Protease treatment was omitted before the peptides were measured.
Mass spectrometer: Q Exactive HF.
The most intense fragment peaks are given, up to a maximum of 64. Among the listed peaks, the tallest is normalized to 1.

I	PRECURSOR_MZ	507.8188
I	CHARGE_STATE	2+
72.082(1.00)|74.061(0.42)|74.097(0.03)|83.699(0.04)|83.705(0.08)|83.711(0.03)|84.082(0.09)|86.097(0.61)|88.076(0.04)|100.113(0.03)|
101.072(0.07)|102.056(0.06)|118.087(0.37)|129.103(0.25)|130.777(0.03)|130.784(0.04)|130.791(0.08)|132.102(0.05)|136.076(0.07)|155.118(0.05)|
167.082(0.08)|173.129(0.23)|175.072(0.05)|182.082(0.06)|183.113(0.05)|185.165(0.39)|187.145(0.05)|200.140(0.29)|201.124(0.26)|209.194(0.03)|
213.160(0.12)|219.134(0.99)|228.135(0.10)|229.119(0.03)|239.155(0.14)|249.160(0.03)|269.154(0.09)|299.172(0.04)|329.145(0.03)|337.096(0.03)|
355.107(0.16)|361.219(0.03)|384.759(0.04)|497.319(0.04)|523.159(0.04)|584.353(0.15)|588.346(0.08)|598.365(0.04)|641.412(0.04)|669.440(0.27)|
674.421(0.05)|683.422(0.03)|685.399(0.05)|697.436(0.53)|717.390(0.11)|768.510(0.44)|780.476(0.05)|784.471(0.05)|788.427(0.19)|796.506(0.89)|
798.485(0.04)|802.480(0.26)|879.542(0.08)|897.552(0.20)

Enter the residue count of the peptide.
The peptide has 9 residues.

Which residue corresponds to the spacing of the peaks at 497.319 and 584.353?
With a residue mass of 87.032, serine (S) matches the gap of 87.034.

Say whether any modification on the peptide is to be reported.
Modifications to report: none.

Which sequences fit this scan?
VLQRSLVTV - 99%

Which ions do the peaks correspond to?
72.082 imm(V), 74.061 imm(T), 86.097 imm(L/I), 101.072 imm(Q), 118.087 y1, 185.165 a2, 201.124 y2-H2O, 213.160 b2, 219.134 y2, 497.319 b4, 584.353 b5, 669.440 a6, 674.421 y6, 697.436 b6, 768.510 a7, 784.471 y7-H2O, 796.506 b7, 802.480 y7, 879.542 b8-H2O, 897.552 b8